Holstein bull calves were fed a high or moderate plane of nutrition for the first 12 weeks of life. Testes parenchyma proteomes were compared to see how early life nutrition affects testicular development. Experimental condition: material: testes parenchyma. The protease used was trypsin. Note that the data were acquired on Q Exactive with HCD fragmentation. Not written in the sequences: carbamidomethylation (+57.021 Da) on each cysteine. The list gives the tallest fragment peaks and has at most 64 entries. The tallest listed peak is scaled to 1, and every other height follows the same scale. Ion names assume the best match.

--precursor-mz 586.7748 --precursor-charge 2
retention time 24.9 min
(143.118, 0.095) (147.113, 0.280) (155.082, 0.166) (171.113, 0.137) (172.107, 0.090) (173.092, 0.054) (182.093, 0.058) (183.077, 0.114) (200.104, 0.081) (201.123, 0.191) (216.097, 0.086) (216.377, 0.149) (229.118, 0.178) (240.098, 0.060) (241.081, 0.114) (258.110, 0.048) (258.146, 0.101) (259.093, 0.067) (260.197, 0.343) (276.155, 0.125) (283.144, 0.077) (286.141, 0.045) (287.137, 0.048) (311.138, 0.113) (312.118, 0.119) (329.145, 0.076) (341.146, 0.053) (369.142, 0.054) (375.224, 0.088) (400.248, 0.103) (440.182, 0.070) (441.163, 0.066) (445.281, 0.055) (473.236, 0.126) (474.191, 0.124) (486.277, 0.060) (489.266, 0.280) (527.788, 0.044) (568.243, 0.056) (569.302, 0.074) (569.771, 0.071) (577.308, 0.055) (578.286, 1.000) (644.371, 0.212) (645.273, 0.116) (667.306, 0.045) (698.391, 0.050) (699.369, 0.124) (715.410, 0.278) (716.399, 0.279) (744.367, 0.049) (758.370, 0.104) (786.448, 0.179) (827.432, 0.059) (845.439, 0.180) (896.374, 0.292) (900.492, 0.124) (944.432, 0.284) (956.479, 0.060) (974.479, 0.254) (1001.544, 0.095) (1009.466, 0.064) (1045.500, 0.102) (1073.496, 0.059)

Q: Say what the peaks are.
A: 944.432 is y10, 147.113 is y1, 201.123 is a2, 229.118 is b2, 473.236 is y5, 758.370 is y8, 258.146 is a3, 286.141 is b3

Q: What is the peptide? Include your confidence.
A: {"VEGELGDGPDGK": "99%"}
Further peaks fit a co-eluting peptide: VATNAAAQNAIK, charge 2, m/z 586.33; its peaks: 171.113 is b2, 260.197 is y2, 644.371 is y6, 715.410 is y7, 786.448 is y8, 900.492 is y9, 1001.544 is y10